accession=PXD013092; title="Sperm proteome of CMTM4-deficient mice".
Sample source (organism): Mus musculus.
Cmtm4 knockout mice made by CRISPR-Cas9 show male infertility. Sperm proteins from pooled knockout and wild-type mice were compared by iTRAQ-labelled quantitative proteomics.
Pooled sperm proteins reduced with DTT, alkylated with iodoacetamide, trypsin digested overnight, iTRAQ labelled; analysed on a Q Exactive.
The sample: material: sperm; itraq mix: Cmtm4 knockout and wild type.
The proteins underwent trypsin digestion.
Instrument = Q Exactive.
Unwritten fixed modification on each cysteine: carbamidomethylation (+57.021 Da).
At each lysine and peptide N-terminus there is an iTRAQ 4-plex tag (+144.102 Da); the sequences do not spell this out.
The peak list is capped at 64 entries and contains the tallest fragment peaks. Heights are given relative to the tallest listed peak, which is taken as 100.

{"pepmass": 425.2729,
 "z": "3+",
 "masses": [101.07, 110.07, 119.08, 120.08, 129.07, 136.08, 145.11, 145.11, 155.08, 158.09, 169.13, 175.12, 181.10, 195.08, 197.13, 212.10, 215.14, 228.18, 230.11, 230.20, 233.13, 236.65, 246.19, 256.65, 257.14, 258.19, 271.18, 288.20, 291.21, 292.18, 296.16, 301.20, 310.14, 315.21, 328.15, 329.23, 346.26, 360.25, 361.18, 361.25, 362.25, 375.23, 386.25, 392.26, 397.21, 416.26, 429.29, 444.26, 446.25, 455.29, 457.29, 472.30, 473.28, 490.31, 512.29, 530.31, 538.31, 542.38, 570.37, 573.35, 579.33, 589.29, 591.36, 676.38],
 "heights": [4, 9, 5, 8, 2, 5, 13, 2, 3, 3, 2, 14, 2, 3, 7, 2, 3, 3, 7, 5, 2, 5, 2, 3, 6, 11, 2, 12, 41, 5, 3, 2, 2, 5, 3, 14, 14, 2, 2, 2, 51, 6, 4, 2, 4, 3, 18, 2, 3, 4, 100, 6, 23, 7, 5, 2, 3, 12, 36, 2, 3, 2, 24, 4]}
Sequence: LAQLITQAK
Confidence: secure
Mods: only the fixed ones | Source protein: Sphingomyelin phosphodiesterase 4 (Smpd4, Q6ZPR5) | Residues: 553-561 | Species: Mus musculus | Measured neutral mass: 1272.797 Da
What each peak is: b3 at 457.29, y2 at 362.25, y1 at 291.21, b4 at 570.37, y4 at 591.36, y3-NH3 at 473.28, a3 at 429.29, b2 at 329.23, cleaved tag at 145.11, a4 at 542.38, b1 at 258.19, int. TQ at 230.11, int. IT-H2O at 197.13, y3 at 490.31, y3-H2O at 472.30, a1 at 230.20, immonium Q at 101.07, int. IT at 215.14, int. TQ-H2O at 212.10, y4-H2O at 573.35